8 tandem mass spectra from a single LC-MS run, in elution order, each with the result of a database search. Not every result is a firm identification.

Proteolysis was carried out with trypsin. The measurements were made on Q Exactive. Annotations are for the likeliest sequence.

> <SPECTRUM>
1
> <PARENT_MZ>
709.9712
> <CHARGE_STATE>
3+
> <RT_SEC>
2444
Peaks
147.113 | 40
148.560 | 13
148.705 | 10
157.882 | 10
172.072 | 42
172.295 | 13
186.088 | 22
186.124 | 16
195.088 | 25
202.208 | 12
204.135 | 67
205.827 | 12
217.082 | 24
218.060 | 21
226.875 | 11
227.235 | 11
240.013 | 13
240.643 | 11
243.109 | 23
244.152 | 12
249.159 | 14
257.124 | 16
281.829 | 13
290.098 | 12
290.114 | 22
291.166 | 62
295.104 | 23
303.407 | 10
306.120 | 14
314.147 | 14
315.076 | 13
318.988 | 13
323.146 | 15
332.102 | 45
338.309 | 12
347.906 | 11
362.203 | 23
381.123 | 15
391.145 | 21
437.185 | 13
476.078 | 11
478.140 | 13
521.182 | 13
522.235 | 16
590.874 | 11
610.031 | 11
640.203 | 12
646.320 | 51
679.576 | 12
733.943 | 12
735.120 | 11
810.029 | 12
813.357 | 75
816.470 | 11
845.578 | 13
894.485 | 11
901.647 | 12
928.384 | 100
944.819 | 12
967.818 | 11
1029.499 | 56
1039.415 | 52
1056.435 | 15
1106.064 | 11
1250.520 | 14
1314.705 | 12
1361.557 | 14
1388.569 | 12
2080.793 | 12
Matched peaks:
147.113 y1
186.124 y2-H2O
204.135 y2
243.109 int ANG
257.124 b3
291.166 y3
314.147 b4
323.146 int QGH
332.102 int NGC(+57.02)
362.203 y4
381.123 int GC(+57.02)Y
437.185 int C(+57.02)YI
522.235 y5
813.357 y8
928.384 y9
1039.415 y10-NH3
1056.435 y10
1250.520 y12
1361.557 y13-NH3
Putative peptide: AANGC(+57.02)YIQGHQN(+0.98)GSFC(+57.02)ASGK
Estimated confidence: 99%
Molecular formula: C87H130N28O31S2
Monoisotopic mass: 2126.8898 Da
Bond coverage: 11 of 19

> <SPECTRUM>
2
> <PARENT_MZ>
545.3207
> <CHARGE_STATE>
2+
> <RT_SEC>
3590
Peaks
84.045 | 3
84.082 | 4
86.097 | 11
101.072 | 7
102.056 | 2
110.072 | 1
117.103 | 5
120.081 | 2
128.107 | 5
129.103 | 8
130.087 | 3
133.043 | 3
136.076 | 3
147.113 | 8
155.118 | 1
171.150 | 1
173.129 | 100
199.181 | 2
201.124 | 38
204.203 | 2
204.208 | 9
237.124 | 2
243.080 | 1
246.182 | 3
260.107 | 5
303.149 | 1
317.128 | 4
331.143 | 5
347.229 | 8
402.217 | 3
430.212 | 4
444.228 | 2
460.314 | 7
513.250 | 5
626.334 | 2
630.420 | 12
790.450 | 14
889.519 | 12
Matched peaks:
84.082 imm K-NH3
86.097 imm L/I
129.103 y1-H2O
130.087 y1-NH3
133.043 imm C(cam)
147.113 y1
173.129 a2
201.124 b2
246.182 y2
260.107 int VC(+57.02)
317.128 int VC(+57.02)G
331.143 int C(+57.02)GI
347.229 y3
430.212 int VC(+57.02)GI
444.228 int C(+57.02)GII
460.314 y4
630.420 y6
790.450 y7
889.519 y8
Putative peptide: TVVC(+57.02)GIITVK
Estimated confidence: 99%
Molecular formula: C48H88N12O14S
Monoisotopic mass: 1088.6264 Da
Bond coverage: 7 of 9

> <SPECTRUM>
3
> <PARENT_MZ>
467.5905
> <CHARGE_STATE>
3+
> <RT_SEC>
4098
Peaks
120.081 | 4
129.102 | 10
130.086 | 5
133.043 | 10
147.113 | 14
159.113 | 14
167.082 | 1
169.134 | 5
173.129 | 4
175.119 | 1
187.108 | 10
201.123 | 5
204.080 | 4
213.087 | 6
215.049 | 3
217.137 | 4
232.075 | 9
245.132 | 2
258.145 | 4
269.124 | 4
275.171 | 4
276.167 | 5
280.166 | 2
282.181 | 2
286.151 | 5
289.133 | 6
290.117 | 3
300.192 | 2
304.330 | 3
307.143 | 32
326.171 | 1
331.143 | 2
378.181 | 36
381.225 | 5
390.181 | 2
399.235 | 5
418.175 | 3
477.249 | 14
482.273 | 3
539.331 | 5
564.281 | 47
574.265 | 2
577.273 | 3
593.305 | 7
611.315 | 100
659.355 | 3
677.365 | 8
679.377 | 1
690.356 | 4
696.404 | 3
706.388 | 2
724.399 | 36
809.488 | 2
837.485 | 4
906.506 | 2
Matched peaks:
129.102 y1-H2O
130.086 y1-NH3
133.043 imm C(cam)
147.113 y1
204.080 int AC(+57.02)-CO
213.087 int PD
232.075 int AC(+57.02)
269.124 b2-NH3
286.151 b2
289.133 y2-H2O
290.117 y2-NH3
307.143 y2
326.171 int IPD
378.181 y3
381.225 b3-H2O
399.235 b3
482.273 int RIPD
593.305 b5-H2O
611.315 b5
696.404 a6
706.388 b6-H2O
724.399 b6
809.488 a7
837.485 b7
Putative peptide: ERIPDILNAAC(+57.02)K with an M+1 precursor
Estimated confidence: 90%
Molecular formula: C59H102N18O19S
Monoisotopic mass: 1398.7289 Da
Bond coverage: 8 of 11

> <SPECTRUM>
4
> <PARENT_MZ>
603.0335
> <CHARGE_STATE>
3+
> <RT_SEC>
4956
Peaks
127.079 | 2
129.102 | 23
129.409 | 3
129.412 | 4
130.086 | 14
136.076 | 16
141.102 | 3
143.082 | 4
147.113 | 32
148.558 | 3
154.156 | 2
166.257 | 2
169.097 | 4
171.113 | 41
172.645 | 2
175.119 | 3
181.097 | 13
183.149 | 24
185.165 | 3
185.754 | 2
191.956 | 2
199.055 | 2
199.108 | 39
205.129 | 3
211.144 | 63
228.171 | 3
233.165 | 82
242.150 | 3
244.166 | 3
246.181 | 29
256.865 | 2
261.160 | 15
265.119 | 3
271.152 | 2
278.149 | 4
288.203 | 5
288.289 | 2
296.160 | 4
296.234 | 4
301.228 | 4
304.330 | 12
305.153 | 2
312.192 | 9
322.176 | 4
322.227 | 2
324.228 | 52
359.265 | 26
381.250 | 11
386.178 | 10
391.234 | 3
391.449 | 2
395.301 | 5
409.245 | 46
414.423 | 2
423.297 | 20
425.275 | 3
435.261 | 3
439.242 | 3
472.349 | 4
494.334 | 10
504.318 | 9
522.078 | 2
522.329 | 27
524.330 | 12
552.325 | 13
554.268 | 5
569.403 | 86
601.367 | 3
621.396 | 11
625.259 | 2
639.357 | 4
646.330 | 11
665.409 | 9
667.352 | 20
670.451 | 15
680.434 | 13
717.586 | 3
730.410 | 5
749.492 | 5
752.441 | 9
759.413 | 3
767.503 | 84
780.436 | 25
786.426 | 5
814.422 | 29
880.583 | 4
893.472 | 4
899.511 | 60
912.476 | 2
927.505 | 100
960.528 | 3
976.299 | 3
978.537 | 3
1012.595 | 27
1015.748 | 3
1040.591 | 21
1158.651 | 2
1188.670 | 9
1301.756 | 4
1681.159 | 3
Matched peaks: -
Putative peptide: none found

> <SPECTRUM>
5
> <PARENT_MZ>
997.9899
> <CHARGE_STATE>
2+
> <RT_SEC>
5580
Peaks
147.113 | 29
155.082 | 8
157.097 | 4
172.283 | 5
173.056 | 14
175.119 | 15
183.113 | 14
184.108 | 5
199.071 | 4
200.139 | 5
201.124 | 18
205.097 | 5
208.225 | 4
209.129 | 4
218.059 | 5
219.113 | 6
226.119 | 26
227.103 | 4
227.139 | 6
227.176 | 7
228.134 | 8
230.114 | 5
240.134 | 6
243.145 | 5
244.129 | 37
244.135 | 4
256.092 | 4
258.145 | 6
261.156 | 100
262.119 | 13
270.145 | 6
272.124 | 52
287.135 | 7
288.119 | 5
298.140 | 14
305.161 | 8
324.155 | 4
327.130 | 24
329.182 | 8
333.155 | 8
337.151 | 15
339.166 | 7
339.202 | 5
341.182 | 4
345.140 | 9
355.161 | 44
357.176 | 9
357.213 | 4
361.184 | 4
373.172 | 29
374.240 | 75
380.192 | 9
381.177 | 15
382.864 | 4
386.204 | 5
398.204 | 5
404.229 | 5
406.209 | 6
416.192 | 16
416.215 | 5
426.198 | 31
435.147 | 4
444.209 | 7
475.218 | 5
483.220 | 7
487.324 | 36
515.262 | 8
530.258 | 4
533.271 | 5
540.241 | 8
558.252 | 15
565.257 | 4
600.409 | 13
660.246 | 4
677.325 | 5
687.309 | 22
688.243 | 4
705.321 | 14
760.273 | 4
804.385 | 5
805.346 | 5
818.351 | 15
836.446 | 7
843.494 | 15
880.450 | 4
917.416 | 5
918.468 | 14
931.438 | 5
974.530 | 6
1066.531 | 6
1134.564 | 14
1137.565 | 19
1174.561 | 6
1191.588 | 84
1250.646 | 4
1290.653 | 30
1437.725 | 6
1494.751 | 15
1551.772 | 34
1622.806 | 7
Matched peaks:
147.113 y1
157.097 int GV
173.056 b2
183.113 int VT-H2O
200.139 int IN-CO
201.124 int VT
205.097 int GF
218.059 int GC(+57.02)
227.176 int LI
228.134 int IN
230.114 int TAG
240.134 int GVT-H2O
243.145 y2-H2O
244.129 a3
258.145 int GVT
261.156 y2
262.119 int GGF
272.124 b3
287.135 int TAGG
329.182 int GVTA
333.155 int AGGF
339.166 int NEL-H2O
355.161 b4-H2O
357.176 int NEL
357.213 y3-NH3
373.172 b4
374.240 y3
416.215 a5
426.198 b5-H2O
444.209 b5
483.220 b6-H2O
487.324 y4
530.258 a7
540.241 b7-H2O
558.252 b7
600.409 y5
677.325 a8
687.309 b8-H2O
705.321 b8
804.385 b9
843.494 y7
974.530 y8
1134.564 y9
1174.561 y10-NH3
1191.588 y10
1290.653 y11
1437.725 y12
1494.751 y13
1551.772 y14
1622.806 y15
Putative peptide: DGVTAGGFVGC(+57.02)MNELIINK
Estimated confidence: 75%

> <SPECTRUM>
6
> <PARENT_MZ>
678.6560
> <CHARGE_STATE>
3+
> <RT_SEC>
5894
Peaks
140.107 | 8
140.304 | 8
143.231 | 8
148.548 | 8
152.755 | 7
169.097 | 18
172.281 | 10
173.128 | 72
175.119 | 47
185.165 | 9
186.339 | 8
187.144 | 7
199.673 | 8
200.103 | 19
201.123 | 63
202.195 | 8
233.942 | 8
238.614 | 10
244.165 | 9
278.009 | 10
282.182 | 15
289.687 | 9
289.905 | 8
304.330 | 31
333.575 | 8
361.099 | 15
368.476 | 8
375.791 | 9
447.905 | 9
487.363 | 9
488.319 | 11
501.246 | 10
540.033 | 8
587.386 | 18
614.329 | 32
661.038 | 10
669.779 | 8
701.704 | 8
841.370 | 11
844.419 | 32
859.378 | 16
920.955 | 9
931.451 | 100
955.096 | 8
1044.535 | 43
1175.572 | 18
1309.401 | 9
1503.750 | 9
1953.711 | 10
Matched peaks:
175.119 y1
282.182 int PAI
361.099 b3-H2O
501.246 y3
614.329 y4
841.370 b8-H2O
844.419 y6
859.378 b8
931.451 y7
1044.535 y8
1175.572 y9
Putative peptide: MSC(+57.02)PAIAQMLSTELYYR
Estimated confidence: 90%
Molecular formula: C88H140N22O27S3
Monoisotopic mass: 2032.9420 Da
Bond coverage: 7 of 16

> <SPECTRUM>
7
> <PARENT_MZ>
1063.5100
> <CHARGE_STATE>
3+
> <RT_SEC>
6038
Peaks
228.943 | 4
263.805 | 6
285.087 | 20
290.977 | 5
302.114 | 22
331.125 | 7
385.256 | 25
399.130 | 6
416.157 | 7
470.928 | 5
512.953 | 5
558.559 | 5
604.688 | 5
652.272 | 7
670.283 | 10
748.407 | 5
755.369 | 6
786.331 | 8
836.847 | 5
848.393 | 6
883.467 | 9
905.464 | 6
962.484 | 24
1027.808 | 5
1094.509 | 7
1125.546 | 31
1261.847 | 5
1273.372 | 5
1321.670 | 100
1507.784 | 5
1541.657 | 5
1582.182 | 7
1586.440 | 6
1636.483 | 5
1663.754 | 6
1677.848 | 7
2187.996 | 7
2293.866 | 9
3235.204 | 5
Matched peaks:
302.114 int WD
331.125 int DNT
385.256 y3
416.157 int WDN
670.283 b6-NH3
905.464 y7
962.484 y8
1125.546 y9
1321.670 y11
1677.848 y15
Putative peptide: GLWDNTLTVFC(+57.02)SDNGGKPVYGGYNWPLR with an M+2 precursor
Estimated confidence: 45%
Could also be: GLWDNTLTVFC(+57.02)SDN(+0.98)GGKPVYGGYNWPLR with an M+1 precursor, 15%
Deamidation and a 13C precursor both add about 1 Da.

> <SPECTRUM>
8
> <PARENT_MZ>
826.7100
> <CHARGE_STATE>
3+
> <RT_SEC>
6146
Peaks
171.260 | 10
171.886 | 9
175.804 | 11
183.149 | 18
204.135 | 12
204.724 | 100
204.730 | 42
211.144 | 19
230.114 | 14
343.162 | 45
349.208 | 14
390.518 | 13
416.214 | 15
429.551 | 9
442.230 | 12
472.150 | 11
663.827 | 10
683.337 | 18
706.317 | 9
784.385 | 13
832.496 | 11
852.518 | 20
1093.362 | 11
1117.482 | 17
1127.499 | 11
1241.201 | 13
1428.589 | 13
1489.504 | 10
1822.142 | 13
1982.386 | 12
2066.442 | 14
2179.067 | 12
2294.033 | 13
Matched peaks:
230.114 b2
349.208 y3
683.337 y6
784.385 y7
1117.482 y10
Putative peptide: TQMNDLMDGLIQDMSTGNYTTK with an M+1 precursor
Estimated confidence: 60%